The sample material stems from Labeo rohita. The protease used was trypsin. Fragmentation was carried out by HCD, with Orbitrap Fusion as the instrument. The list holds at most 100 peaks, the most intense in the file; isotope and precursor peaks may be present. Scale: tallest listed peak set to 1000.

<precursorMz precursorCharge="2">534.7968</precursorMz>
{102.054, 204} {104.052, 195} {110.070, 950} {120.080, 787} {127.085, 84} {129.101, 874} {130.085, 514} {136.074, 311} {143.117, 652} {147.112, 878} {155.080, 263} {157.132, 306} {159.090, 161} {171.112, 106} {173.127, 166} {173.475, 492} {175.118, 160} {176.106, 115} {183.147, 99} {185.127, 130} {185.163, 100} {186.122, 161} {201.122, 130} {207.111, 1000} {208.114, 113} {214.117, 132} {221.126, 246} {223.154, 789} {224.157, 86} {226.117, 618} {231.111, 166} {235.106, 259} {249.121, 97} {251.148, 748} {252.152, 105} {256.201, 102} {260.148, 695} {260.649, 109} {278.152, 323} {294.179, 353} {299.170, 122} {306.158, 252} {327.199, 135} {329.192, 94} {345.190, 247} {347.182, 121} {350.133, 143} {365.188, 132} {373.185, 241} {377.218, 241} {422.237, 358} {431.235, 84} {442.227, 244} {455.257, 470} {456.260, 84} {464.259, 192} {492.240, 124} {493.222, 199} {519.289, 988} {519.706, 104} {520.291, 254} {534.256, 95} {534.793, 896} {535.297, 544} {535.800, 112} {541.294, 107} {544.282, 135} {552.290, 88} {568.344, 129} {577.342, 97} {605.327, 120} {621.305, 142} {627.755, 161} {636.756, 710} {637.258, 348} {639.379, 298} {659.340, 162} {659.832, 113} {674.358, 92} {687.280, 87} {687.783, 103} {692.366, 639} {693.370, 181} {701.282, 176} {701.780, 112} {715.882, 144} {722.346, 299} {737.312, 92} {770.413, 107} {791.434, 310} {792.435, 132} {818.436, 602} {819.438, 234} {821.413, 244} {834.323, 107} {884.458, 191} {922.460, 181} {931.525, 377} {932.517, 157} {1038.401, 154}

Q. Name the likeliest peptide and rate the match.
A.
1. HLNVLDVMK | 0.99

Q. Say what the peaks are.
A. 104.052: M immonium, 110.070: H immonium, 129.101: y1-H2O, 130.085: y1-NH3, 147.112: y1, 223.154: a2, 224.157: a2 isotope, 251.148: b2, 252.152: b2 isotope, 278.152: y2, 327.199: internal LNV, 347.182: b3-H2O, 365.188: b3, 377.218: y3, 442.227: internal NVLD, 464.259: b4, 492.240: y4, 534.793: precursor^2+, 535.297: precursor^2+ isotope, 535.800: precursor^2+ 2nd isotope, 577.342: b5, 605.327: y5, 674.358: b6-H2O, 692.366: b6, 693.370: b6 isotope, 791.434: b7, 792.435: b7 isotope, 818.436: y7, 819.438: y7 isotope, 931.525: y8

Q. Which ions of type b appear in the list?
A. b2, b3, b4, b5, b6 and b7.

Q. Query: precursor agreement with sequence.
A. The computed m/z is 534.7972; the error is therefore -0.7 ppm.